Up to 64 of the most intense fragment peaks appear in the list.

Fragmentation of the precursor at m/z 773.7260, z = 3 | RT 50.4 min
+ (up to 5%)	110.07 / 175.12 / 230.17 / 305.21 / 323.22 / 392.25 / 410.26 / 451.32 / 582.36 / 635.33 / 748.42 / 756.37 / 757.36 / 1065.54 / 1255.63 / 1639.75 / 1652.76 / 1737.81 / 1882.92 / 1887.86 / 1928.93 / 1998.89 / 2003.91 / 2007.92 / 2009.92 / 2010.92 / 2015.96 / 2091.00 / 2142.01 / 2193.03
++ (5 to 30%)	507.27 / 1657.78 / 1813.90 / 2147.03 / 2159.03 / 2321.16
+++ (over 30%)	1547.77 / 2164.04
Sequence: [TMTpro]-SN[Deamidated]GALSTEEREEEMK[TMTpro]
Assignment confidence: probable
Modifications: a TMTpro tag on the N-terminus, deamidation on N2 and a TMTpro tag on K15
Bonds covered: 7 of 14
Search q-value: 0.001
Protein: ELKS/Rab6-interacting/CAST family member 1 (Erc1, Q811U3)
Protein's organism: Rattus norvegicus
Measured neutral mass: 2318.156 Da
Ion assignments: 451.32 is y1+, 582.36 is y2+, 392.25 is b1+, 507.27 is b2+, 635.33 is b4+, 748.42 is b5+, 1065.54 is b8+, 1737.81 is b13+, 305.21 is whole tag

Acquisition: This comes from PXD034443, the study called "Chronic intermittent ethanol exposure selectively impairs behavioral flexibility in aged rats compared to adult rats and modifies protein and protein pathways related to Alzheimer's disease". The sample material stems from Rattus norvegicus. Sample conditions: material: hippocampus; time: young adult (8 weeks old at start); tmt mix: ethanol gavage and water gavage rats; fraction: 7. Peptides were generated by digestion with trypsin. Mass spectrometer used: Q Exactive HF.